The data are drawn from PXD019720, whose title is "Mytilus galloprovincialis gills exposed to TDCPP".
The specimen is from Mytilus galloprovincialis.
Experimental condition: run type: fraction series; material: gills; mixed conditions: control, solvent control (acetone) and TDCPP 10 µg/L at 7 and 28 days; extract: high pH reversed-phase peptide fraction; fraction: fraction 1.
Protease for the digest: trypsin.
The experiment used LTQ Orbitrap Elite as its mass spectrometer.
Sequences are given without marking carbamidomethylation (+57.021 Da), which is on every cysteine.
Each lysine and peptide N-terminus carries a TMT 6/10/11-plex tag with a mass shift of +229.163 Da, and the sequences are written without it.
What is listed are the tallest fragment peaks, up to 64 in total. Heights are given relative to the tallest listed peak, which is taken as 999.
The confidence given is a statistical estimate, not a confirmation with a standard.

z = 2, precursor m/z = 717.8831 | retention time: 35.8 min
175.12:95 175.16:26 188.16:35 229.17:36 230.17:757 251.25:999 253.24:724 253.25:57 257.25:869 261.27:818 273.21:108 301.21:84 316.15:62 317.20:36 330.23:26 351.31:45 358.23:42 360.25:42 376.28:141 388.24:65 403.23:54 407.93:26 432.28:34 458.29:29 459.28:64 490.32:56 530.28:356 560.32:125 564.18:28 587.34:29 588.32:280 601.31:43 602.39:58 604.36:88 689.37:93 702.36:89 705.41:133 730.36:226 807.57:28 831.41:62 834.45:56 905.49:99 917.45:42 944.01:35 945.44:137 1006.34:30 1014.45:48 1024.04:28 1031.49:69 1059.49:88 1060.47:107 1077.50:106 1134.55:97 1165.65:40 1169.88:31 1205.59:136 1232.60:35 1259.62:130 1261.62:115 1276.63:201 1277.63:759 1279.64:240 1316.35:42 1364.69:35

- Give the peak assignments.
  y1 = 376.28; y2 = 490.32; y3 = 604.36; y4 = 705.41; y5 = 834.45; y6 = 905.49; y9 = 1134.55; b1 = 301.21; b2 = 358.23; b4 = 530.28; b5 = 601.31; b6 = 730.36; b7 = 831.41; b8 = 945.44; b9 = 1059.49; y3-NH3 = 587.34; a1 = 273.21; a2 = 330.23; a6 = 702.36; a8 = 917.45; a9 = 1031.49; intact tag = 230.17

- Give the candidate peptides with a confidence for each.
  AGGDAETNNK
Estimated probability: 0.99